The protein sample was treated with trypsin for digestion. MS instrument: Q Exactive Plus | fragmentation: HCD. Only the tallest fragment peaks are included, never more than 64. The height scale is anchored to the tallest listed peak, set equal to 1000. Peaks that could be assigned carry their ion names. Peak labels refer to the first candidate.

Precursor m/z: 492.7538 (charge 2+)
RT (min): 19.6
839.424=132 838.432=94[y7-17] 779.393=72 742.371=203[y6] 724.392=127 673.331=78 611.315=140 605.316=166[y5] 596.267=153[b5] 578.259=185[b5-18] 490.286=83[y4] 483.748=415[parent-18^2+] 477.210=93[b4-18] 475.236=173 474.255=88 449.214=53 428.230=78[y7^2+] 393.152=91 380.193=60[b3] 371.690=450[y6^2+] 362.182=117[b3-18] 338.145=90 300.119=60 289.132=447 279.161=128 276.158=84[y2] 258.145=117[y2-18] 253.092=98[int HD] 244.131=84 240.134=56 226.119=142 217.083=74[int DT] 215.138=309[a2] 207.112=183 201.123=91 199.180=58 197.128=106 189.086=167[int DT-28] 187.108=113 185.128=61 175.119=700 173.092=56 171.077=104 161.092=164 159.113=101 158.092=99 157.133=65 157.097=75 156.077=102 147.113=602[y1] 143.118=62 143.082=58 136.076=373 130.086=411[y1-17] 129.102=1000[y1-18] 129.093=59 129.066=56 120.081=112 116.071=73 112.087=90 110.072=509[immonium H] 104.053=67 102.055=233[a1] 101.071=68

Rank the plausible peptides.
ELHDTLEK
Confidence: confident

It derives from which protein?
Uncharacterized protein (AXG93_2381s1380, A0A176VQ56), residues 2348 to 2355.

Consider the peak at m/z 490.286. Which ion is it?
m/z 490.286 = y4; the last 4 residues (TLEK), charge 1+.

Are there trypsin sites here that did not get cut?
Missed cleavages: none.